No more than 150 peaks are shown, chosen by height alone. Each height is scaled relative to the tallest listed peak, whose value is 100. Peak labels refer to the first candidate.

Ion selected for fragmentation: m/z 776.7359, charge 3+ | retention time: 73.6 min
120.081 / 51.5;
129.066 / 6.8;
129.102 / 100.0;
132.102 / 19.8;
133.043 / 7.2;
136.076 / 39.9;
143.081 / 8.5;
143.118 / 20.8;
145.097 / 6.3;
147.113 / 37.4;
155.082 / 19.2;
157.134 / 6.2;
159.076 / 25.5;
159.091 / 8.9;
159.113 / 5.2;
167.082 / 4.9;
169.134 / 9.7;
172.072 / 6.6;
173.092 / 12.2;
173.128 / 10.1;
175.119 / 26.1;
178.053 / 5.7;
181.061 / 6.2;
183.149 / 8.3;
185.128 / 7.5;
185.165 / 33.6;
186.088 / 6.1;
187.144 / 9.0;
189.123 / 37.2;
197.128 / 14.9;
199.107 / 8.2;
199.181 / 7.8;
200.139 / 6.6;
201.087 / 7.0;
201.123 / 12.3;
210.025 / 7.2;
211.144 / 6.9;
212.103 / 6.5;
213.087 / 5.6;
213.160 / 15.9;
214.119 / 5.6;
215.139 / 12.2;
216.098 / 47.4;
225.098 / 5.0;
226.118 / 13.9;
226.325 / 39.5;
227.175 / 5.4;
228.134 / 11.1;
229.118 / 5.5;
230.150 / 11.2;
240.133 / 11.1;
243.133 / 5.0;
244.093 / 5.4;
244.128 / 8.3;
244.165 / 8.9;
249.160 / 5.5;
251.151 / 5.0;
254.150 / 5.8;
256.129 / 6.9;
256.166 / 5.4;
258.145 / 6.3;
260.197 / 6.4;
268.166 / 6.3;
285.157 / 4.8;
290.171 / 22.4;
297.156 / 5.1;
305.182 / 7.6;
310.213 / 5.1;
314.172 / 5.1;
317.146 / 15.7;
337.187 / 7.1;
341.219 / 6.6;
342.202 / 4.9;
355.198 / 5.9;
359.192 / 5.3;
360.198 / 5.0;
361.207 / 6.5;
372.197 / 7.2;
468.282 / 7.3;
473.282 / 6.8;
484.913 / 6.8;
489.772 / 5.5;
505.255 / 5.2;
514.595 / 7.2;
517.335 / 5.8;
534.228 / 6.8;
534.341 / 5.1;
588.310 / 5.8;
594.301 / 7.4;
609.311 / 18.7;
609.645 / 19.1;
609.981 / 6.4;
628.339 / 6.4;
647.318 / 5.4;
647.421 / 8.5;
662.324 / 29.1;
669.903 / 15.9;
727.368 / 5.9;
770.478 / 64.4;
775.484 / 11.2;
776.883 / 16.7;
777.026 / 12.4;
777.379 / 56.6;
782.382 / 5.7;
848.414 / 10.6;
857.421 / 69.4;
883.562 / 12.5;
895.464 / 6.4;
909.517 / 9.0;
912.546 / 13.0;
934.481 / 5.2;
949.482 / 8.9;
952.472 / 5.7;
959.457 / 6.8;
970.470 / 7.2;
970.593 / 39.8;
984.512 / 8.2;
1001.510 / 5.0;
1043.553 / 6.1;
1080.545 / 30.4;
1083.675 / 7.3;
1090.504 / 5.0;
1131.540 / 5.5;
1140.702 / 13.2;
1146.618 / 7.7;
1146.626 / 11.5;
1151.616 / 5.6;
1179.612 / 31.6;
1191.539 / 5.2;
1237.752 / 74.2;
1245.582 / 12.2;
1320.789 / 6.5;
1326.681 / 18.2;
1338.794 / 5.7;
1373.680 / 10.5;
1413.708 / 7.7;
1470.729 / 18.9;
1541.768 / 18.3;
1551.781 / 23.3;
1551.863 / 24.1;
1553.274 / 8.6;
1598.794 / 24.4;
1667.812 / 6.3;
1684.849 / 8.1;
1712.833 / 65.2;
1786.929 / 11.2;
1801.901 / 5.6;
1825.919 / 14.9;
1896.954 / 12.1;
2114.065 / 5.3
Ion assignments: immonium F = 120.081 | y1 = 132.102 | internal GGA = 186.088 | y2 = 189.123 | internal AAA = 214.119 | internal SGA = 216.098 | internal LGG = 228.134 | b2 = 230.150 | b4^2 = 244.128 | internal IAA = 256.166 | internal GNI = 285.157 | y3 = 290.171 | b3 = 359.192 | y4 = 361.207 | b10^2 = 505.255 | b7 = 782.382 | b18-NH3^2 = 848.414 | b8 = 895.464 | b9-H2O = 934.481 | b11 = 1080.545 | a12 = 1151.616 | b12 = 1179.612 | b13 = 1326.681 | b14 = 1413.708 | b15 = 1470.729 | b16 = 1541.768 | b17 = 1598.794 | a18 = 1684.849 | b18 = 1712.833 | b19 = 1825.919 | b20 = 1896.954
Best match: TKEQASHLGGAVFSGAGNIAAATGL 0.98
Modifications: none
Molecular formula: C100H162N30O34
Calculated mass: 2327.1870 Da
Bonds covered: 20 of 24
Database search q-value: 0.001
Protein: Beta-synuclein (Sncb, Q63754)
Location: 59-83
Taxon: Rattus norvegicus
Measured neutral mass: 2327.186 Da

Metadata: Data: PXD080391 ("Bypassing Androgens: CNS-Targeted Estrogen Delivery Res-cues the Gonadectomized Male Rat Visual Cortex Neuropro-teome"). Sample origin: Rattus norvegicus. The protein sample was treated with trypsin for digestion. Spectra were acquired on Orbitrap Exploris 480.